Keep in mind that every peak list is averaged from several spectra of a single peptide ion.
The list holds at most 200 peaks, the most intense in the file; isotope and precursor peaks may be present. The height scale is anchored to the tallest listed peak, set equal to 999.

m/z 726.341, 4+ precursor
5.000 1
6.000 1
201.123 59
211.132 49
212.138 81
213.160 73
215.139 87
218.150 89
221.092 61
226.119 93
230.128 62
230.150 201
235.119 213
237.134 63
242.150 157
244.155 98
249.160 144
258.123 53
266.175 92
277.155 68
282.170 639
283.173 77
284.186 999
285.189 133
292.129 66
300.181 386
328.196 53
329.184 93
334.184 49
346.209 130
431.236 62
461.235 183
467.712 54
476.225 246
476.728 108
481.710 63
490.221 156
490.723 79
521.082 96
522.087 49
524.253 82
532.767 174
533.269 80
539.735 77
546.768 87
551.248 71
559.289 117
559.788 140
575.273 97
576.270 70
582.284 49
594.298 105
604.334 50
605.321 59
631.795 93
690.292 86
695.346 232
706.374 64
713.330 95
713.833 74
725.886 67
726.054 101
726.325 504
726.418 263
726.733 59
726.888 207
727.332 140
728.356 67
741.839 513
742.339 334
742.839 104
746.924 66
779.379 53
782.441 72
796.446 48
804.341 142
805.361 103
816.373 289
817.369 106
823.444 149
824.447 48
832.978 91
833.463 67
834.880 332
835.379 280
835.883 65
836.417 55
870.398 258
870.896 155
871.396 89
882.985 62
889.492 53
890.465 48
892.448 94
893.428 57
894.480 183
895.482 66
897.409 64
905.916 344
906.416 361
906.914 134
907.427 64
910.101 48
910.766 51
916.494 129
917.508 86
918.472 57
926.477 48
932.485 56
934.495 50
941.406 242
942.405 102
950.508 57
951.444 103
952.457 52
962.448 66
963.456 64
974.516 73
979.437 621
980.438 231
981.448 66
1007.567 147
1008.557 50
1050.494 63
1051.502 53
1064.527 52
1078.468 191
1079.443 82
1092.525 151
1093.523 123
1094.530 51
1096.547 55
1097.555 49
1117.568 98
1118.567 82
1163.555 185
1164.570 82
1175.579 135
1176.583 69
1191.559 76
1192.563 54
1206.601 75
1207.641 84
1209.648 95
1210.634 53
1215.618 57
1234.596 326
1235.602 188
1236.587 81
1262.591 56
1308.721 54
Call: SSGGARWNYLAAWGYALHHNN[+0.9840]NDQAK (confidence 0.60) or SSGGARWNYLAAWGYALHHNNN[+0.9840]DQAK (confidence 0.20) or SSGGARWNYLAAWGYALHHN[+0.9840]NNDQAK (confidence 0.20)
Fragment assignments for the first candidate:
ion	m/z
b9	979.437
y13^2+	741.839
y16^2+ iso1	906.416
y16^2+	905.916
y13^2+ iso1	742.339
y14^2+	834.880
b12	1234.596
b8	816.373
y14^2+ iso1	835.379
y15^2+	870.398
y8	941.406
b9 iso1	980.438
y9	1078.468
b12 iso1	1235.602
b11	1163.555
y4	461.235
b9^2+	490.221
y15^2+ iso1	870.896
b10	1092.525
y7	804.341
y16^2+ iso2	906.914
y3	346.209
b10 iso1	1093.523
b8 iso1	817.369
y13^2+ iso2	742.839
a9	951.444
y8 iso1	942.405
y5	575.273
y12^2+	713.330
y11^2+	631.795
y3-17	329.184
y15^2+ iso2	871.396
y2	218.150
b10^2+	546.768
b11 iso1	1164.570
b12 iso2	1236.587
b9^2+ iso1	490.723
y9^2+	539.735
y10	1191.559
a12	1206.601
y12^2+ iso1	713.833
y5 iso1	576.270
y17^2+	962.448
int(GYA)	292.129
b9 iso2	981.448
y14^2+ iso2	835.883
y16^2+ iso3	907.427
y16-17^2+	897.409
b9-17^2+	481.710
y2-17	201.123
y11	1262.591
y10 iso1	1192.563
y3-18	328.196
a10	1064.527
a9 iso1	952.457
b10 iso2	1094.530
b11^2+	582.284
y24^3+	910.101

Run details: The sample comes from Escherichia coli. The fragmentation method was HCD.